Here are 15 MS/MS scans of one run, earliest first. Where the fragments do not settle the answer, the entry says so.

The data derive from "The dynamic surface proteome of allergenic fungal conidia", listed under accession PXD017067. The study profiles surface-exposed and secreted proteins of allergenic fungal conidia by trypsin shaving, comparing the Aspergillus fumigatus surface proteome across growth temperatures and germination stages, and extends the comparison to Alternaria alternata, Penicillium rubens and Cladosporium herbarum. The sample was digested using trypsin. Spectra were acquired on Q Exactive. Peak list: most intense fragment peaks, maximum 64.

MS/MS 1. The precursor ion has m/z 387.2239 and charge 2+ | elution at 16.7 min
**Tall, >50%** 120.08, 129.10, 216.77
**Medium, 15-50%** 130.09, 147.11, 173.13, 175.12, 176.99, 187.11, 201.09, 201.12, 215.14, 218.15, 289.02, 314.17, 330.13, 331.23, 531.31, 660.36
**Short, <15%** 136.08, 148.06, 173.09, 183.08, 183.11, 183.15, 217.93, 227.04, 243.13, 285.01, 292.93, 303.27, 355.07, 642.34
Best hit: IEAELAK (confidence 0.90)
Share of listed intensity explained: 46% | Order not shown by the fragments: none
Matched peaks: 129.10 -> y1-H2O, 130.09 -> y1-NH3, 147.11 -> y1, 201.12 -> y2-NH3, 215.14 -> a2, 218.15 -> y2, 243.13 -> b2, 314.17 -> b3, 330.13 -> internal EAE, 331.23 -> y3, 531.31 -> y5, 642.34 -> y6-H2O, 660.36 -> y6

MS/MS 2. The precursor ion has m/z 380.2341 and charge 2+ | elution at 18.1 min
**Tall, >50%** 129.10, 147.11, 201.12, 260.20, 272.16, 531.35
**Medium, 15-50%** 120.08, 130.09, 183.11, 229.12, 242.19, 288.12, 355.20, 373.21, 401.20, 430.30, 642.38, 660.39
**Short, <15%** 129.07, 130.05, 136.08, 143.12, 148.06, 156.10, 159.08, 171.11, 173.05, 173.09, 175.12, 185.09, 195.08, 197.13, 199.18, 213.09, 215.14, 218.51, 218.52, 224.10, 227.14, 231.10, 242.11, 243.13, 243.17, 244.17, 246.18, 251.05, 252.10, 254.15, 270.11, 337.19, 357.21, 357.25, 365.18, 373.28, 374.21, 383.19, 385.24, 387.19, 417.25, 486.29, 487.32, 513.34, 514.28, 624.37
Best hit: VETGIIK (confidence 0.95)
Share of listed intensity explained: 73% | Order not shown by the fragments: none
Matched peaks: 129.10 -> y1-H2O, 130.09 -> y1-NH3, 143.12 -> internal GI-CO, 147.11 -> y1, 159.08 -> internal TG, 171.11 -> internal GI, 201.12 -> a2, 213.09 -> internal ET-H2O, 229.12 -> b2, 231.10 -> internal ET, 242.19 -> y2-H2O, 254.15 -> internal TGI-H2O, 260.20 -> y2, 270.11 -> internal ETG-H2O, 272.16 -> internal TGI, 288.12 -> internal ETG, 373.28 -> y3, 385.24 -> internal TGII, 387.19 -> b4, 401.20 -> internal ETGI, 430.30 -> y4, 513.34 -> y5-H2O, 531.35 -> y5, 642.38 -> y6-H2O, 660.39 -> y6

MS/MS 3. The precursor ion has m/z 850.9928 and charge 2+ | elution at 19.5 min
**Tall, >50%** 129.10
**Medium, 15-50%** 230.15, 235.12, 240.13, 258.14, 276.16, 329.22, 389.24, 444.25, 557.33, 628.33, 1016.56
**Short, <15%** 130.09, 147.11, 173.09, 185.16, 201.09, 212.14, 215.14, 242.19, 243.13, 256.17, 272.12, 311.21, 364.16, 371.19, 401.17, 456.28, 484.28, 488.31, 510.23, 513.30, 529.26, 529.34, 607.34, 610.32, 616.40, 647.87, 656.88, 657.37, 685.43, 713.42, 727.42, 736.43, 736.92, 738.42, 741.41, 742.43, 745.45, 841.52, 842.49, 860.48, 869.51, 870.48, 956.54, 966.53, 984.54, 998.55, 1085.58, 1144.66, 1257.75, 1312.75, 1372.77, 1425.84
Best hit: KTVLDAVHMLGLLYK (confidence 0.75)
Matched peaks: 129.10 -> y1-H2O, 130.09 -> y1-NH3, 147.11 -> y1, 212.14 -> b2-H2O, 230.15 -> b2, 311.21 -> b3-H2O, 329.22 -> b3, 529.34 -> a5, 557.33 -> b5, 736.43 -> y13++, 1144.66 -> y10, 1372.77 -> y12

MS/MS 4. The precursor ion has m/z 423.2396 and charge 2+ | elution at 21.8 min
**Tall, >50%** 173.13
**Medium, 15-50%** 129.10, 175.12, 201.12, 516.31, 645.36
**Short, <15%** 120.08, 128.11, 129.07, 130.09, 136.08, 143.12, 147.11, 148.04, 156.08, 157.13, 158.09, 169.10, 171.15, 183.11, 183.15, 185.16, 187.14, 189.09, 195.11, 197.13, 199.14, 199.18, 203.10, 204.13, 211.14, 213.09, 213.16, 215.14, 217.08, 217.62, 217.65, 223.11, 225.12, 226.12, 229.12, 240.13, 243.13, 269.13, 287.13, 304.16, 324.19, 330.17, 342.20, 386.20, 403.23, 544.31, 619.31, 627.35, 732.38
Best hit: LSELVER (confidence 0.95)
Share of listed intensity explained: 72% | Order not shown by the fragments: L1-S2
Matched peaks: 158.09 -> y1-NH3, 173.13 -> a2, 175.12 -> y1, 183.11 -> b2-H2O, 185.16 -> internal LV-CO, 189.09 -> internal SE-CO, 201.12 -> b2, 213.16 -> internal LV, 215.14 -> internal EL-CO, 217.08 -> internal SE, 225.12 -> internal EL-H2O, 229.12 -> internal VE, 243.13 -> internal EL, 287.13 -> y2-NH3, 304.16 -> y2, 324.19 -> internal ELV-H2O, 330.17 -> b3, 342.20 -> internal ELV, 386.20 -> y3-NH3, 403.23 -> y3, 516.31 -> y4, 627.35 -> y5-H2O, 645.36 -> y5

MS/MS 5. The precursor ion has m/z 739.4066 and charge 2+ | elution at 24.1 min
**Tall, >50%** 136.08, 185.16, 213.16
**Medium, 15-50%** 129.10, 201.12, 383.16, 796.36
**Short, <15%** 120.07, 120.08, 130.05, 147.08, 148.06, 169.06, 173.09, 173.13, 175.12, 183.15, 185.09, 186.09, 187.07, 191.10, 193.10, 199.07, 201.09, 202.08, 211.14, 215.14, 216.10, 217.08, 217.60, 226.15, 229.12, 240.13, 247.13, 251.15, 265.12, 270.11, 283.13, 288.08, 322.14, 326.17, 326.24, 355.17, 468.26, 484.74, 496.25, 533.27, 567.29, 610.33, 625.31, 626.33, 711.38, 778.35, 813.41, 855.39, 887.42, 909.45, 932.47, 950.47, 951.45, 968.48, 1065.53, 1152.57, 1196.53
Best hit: VILSLGSSIGNFDR (confidence 0.30)
Matched peaks: 120.08 -> imm F, 175.12 -> y1, 185.16 -> a2, 213.16 -> b2, 326.24 -> b3, 533.27 -> y10++, 1065.53 -> y10, 1152.57 -> y11

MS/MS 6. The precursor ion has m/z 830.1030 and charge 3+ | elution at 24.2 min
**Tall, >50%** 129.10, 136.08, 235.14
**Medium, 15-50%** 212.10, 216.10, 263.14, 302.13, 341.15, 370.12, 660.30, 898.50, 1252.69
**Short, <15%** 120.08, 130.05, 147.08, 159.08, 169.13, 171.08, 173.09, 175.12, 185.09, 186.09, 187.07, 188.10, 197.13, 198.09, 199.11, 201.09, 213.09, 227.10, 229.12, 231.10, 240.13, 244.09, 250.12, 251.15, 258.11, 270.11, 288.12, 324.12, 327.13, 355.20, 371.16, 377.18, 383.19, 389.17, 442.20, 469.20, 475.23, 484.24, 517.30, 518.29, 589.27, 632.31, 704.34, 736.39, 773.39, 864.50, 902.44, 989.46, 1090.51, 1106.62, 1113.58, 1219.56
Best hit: no confident match

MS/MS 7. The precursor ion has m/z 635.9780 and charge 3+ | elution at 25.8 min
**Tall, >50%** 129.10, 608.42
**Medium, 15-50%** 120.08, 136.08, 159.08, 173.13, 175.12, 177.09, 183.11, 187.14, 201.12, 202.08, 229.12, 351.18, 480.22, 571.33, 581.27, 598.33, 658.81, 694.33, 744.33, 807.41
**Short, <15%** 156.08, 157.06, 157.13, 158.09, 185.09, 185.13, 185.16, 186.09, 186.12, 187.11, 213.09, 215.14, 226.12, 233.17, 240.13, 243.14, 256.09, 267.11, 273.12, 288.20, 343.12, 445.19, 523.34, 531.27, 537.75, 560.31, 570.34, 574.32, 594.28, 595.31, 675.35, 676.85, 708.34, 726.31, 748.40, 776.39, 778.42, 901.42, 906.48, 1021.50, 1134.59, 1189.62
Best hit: no confident match

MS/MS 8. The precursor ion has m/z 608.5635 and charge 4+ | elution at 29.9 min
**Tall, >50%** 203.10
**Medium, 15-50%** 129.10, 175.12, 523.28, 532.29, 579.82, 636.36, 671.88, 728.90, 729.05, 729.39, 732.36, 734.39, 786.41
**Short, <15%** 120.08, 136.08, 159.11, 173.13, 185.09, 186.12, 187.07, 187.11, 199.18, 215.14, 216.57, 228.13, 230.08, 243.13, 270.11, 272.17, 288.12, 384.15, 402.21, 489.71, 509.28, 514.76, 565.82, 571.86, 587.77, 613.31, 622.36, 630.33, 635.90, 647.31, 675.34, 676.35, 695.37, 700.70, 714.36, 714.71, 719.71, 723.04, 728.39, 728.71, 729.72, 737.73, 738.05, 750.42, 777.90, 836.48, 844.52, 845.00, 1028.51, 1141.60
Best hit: no reliable match

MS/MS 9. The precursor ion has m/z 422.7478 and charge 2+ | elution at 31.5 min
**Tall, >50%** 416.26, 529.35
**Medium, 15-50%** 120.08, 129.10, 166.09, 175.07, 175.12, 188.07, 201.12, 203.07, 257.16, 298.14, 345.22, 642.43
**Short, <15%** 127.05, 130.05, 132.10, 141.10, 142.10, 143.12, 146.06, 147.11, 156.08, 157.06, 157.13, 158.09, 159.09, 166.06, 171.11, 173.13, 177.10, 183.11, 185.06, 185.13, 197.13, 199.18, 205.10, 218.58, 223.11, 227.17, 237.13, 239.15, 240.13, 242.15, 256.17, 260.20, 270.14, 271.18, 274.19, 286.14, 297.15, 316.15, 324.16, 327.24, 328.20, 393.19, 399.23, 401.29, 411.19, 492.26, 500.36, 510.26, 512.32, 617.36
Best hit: DSLLAAVR (confidence 0.95)
Share of listed intensity explained: 65% | Order not shown by the fragments: D1-S2
Matched peaks: 143.12 -> internal AV-CO, 157.13 -> internal LA-CO, 158.09 -> y1-NH3, 171.11 -> internal AV, 173.13 -> internal SL-CO, 175.07 -> a2, 175.12 -> y1, 183.11 -> internal SL-H2O, 185.06 -> b2-H2O, 185.13 -> internal LA, 199.18 -> internal LL-CO, 201.12 -> internal SL, 203.07 -> b2, 227.17 -> internal LL, 242.15 -> internal AAV, 256.17 -> internal LAA, 257.16 -> y2-NH3, 274.19 -> y2, 298.14 -> b3-H2O, 316.15 -> b3, 328.20 -> y3-NH3, 345.22 -> y3, 399.23 -> y4-NH3, 416.26 -> y4, 512.32 -> y5-NH3, 529.35 -> y5, 642.43 -> y6

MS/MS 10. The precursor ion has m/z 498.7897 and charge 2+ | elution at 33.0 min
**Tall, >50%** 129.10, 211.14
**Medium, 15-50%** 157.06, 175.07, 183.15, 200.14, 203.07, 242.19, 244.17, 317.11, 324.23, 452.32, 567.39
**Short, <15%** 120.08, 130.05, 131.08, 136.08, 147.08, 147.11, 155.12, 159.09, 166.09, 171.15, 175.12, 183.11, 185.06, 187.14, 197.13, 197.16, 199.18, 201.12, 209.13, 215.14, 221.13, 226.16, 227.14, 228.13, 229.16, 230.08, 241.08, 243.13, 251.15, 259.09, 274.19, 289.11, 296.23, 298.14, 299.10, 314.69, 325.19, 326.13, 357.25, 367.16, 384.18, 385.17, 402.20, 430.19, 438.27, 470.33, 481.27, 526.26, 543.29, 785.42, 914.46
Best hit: EAPQTLLPK (confidence 0.75)
Matched peaks: 129.10 -> y1-H2O, 147.11 -> y1, 226.16 -> y2-H2O, 227.14 -> y2-NH3, 244.17 -> y2, 298.14 -> b3, 357.25 -> y3, 452.32 -> y4-H2O, 470.33 -> y4

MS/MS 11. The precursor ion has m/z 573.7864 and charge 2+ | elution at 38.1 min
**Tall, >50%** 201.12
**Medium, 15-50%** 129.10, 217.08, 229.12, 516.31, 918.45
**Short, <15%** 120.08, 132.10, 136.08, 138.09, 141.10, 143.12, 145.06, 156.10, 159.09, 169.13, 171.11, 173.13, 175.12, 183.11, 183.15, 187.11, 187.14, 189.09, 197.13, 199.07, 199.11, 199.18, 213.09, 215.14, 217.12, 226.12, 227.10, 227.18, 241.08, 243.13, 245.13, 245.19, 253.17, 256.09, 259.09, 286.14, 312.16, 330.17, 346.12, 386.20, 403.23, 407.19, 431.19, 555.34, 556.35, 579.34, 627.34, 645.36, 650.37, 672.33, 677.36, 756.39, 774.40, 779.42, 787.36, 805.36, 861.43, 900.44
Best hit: not identified

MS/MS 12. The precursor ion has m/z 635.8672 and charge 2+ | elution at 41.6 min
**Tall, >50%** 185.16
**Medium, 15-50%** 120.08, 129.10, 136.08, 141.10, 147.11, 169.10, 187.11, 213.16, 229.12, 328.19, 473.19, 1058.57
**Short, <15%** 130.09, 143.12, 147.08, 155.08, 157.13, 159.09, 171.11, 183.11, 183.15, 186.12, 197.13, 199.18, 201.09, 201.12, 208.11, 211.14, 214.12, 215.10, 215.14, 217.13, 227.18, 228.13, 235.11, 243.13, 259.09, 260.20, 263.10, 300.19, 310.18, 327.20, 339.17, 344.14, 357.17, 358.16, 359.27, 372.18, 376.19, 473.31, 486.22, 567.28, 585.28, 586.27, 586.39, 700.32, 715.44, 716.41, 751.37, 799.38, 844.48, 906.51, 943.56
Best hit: LVDVEELNVLK (confidence 0.99)
Share of listed intensity explained: 48% | Order not shown by the fragments: L1-V2
Matched peaks: 129.10 -> y1-H2O, 130.09 -> y1-NH3, 147.11 -> y1, 185.16 -> a2, 213.16 -> b2, 260.20 -> y2, 300.19 -> a3, 310.18 -> b3-H2O, 327.20 -> internal LNV, 328.19 -> b3, 344.14 -> internal DVE, 358.16 -> internal VEE, 359.27 -> y3, 372.18 -> internal EEL, 473.19 -> internal DVEE, 473.31 -> y4, 486.22 -> internal EELN, 586.39 -> y5, 715.44 -> y6, 844.48 -> y7, 943.56 -> y8, 1058.57 -> y9

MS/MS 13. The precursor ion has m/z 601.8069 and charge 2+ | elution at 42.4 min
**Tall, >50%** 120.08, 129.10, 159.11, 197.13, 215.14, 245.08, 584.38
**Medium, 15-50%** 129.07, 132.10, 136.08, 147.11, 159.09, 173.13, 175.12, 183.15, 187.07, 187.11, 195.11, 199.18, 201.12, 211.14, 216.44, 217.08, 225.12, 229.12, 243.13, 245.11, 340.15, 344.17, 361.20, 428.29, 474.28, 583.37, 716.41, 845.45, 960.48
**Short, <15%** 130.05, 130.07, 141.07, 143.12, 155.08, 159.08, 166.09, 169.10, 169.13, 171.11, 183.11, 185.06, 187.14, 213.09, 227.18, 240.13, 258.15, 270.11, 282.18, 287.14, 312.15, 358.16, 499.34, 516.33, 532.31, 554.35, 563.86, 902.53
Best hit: EIDELEIWR (confidence 0.90)
Share of listed intensity explained: 27% | Order not shown by the fragments: E1-I2, L5-E6
Matched peaks: 159.09 -> imm W, 175.12 -> y1, 215.14 -> a2, 225.12 -> b2-H2O, 243.13 -> b2, 340.15 -> b3-H2O, 344.17 -> y2-NH3, 358.16 -> b3, 361.20 -> y2, 474.28 -> y3, 716.41 -> y5, 845.45 -> y6, 960.48 -> y7

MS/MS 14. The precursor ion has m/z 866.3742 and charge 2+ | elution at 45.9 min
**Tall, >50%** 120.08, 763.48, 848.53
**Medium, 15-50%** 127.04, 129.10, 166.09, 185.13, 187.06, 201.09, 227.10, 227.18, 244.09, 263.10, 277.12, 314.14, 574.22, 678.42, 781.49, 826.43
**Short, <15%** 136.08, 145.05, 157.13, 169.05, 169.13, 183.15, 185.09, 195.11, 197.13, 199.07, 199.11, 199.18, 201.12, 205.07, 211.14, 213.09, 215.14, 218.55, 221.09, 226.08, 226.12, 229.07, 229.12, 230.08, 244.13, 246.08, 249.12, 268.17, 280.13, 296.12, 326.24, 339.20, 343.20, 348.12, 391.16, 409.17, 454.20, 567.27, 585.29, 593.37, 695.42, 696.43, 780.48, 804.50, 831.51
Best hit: unknown

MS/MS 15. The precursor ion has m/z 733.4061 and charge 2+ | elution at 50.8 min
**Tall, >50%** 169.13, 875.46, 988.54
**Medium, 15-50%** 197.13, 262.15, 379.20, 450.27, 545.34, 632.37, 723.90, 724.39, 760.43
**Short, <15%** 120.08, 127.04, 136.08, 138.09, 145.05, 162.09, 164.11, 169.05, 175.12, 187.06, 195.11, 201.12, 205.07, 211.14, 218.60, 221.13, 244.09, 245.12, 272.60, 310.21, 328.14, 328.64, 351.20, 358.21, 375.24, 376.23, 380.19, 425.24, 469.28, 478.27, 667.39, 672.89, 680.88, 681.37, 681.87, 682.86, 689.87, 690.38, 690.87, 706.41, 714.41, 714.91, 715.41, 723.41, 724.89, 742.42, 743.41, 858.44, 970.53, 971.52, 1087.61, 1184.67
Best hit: (pyro)-QGLPVLDQSGLISR (confidence 0.99)
Share of listed intensity explained: 72% | Order not shown by the fragments: Q1-L3, G10-L11
Matched peaks: 169.13 -> internal PV-CO, 175.12 -> y1, 197.13 -> internal PV, 201.12 -> internal IS, 211.14 -> internal LP, 244.09 -> internal DQ, 245.12 -> y2-NH3, 262.15 -> y2, 310.21 -> internal LPV, 351.20 -> a4, 358.21 -> y3-NH3, 375.24 -> y3, 379.20 -> b4, 425.24 -> internal PVLD, 450.27 -> a5, 478.27 -> b5, 545.34 -> y5, 632.37 -> y6, 724.39 -> p-H2O++, 724.89 -> p-NH3++, 742.42 -> y7-H2O, 743.41 -> y7-NH3, 760.43 -> y7, 858.44 -> y8-NH3, 875.46 -> y8, 970.53 -> y9-H2O, 971.52 -> y9-NH3, 988.54 -> y9, 1087.61 -> y10, 1184.67 -> y11